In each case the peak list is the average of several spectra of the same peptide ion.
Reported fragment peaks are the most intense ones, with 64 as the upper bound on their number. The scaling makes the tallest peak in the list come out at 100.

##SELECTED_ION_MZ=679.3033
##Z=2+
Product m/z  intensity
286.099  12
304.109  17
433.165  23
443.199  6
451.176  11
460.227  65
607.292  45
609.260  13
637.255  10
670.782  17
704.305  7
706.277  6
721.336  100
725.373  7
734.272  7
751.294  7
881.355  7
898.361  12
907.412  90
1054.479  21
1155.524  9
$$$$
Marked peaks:
m/z 460.227: y4+
m/z 607.292: y5+
m/z 721.336: y6+
m/z 907.412: y7+
m/z 1054.479: y8+
m/z 1155.524: y9+
m/z 304.109: b3+
m/z 451.176: b4+
m/z 637.255: b5+
m/z 751.294: b6+
m/z 898.361: b7+
m/z 443.199: y4-NH3+
m/z 704.305: y6-NH3+
m/z 286.099: b3-H2O+
m/z 433.165: b4-H2O+
m/z 734.272: b6-NH3+
m/z 609.260: a5+
m/z 670.782: precursor-NH3++
Putative peptide: SDTFWNFPMGR (near certain)
Theoretical neutral mass: 1356.5921 Da
Explained intensity: 96%
Bond coverage: 6 of 10

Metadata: The sample derives from Zea mays. MS2 fragmentation method: CID.